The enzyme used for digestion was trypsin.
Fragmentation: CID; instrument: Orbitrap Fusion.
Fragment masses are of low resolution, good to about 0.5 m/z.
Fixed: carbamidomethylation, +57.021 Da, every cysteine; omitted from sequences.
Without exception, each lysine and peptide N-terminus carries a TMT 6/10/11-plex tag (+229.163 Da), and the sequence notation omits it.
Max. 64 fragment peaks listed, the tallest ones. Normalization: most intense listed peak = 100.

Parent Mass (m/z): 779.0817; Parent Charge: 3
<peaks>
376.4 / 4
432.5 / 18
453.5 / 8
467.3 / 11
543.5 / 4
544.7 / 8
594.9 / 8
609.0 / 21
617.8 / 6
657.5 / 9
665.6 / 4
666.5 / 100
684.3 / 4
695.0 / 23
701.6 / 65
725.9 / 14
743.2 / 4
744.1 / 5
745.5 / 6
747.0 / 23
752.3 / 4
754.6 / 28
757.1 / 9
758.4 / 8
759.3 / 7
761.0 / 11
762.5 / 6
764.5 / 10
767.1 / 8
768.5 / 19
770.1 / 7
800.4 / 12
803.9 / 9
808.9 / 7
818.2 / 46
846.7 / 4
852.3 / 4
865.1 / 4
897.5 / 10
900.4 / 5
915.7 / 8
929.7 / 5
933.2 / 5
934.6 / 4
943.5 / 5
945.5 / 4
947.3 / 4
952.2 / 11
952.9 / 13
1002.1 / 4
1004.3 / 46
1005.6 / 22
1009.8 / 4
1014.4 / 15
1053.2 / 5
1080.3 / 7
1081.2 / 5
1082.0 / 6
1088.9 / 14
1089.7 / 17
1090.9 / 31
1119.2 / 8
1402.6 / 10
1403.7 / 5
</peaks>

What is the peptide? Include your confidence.
1. SDKGSPGEDGFVPSALGTR (99%)

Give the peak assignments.
467.3 is b5^2+ | 544.7 is b7^2+ | 609.0 is b8^2+ | 657.5 is b9-H2O^2+ | 666.5 is b9^2+ | 684.3 is y7-NH3 | 695.0 is b10^2+ | 701.6 is y7 or y14^2+ | 745.5 is y15^2+ | 768.5 is b11^2+ | 800.4 is y8 | 808.9 is b12-H2O^2+ | 818.2 is b12^2+ | 943.5 is y17-H2O^2+ | 945.5 is b15^2+ | 952.9 is y17^2+ | 1002.1 is b16^2+ | 1004.3 is y10 | 1402.6 is y14 | 1403.7 is y14 M+1

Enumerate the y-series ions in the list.
y8, y10, y14, y15 and y17.

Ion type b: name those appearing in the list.
b5, b7, b8, b9, b10, b11, b12, b15 and b16.

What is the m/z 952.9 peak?
m/z 952.9 = y17^2+; the last 17 residues (KGSPGEDGFVPSALGTR), charge 2+.

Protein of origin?
EEF1A lysine methyltransferase 2 (EEF1AKMT2, Q5JPI9), residues 17 to 35.